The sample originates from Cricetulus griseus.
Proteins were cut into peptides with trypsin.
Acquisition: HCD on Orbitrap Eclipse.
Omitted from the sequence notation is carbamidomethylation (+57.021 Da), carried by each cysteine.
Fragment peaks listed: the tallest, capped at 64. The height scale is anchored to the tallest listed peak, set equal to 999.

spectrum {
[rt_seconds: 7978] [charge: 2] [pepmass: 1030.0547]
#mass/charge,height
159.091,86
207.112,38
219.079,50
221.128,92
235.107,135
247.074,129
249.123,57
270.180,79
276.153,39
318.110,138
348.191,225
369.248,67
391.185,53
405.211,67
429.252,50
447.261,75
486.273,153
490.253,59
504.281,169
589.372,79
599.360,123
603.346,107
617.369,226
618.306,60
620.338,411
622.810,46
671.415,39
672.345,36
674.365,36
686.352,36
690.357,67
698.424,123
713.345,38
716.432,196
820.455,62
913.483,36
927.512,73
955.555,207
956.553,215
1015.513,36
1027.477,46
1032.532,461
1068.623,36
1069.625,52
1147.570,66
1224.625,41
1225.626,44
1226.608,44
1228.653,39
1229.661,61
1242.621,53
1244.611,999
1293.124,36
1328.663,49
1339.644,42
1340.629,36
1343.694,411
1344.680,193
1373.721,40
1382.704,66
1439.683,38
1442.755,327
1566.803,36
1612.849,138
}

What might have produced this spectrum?
* SFLVGIVVPDPDSLPSFAAK (0.99)

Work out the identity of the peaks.
620.338: y6
820.455: y8 +SL
1032.532: y10 +PD
1147.570: y11 +D
1244.611: y12 +P
622.810: y12^2
1343.694: y13 +V
672.345: y13^2
1442.755: y14 +V
1612.849: y16 +GI
235.107: b2 +SF
348.191: b3 +L
447.261: b4 +V
504.281: b5 +G
617.369: b6 +I
716.432: b7 +V
1015.513: y10-17
1226.608: y12-18
429.252: b4-18
486.273: b5-18
599.360: b6-18
698.424: b7-18
207.112: a2
589.372: a6
270.180: int(LVG)
369.248: int(VGIV)